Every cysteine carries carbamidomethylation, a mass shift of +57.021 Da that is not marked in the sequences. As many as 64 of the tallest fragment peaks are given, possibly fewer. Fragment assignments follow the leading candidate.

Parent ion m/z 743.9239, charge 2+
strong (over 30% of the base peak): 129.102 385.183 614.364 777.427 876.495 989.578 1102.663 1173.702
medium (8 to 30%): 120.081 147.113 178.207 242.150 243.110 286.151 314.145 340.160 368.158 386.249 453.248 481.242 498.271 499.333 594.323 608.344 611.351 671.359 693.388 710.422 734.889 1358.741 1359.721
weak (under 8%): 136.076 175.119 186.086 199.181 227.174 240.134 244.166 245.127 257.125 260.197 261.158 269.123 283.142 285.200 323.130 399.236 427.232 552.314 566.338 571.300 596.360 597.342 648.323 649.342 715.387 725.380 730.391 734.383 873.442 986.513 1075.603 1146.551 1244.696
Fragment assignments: no ion series assigned
Candidate: no peptide assigned
Precursor neutral mass: 1485.833 Da

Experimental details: Sample details: run type: standard; material: synthetic tryptic peptide pool. For these measurements the instrument was Orbitrap Fusion ETD and fragmentation was done by HCD. The sample consists of synthetic peptides.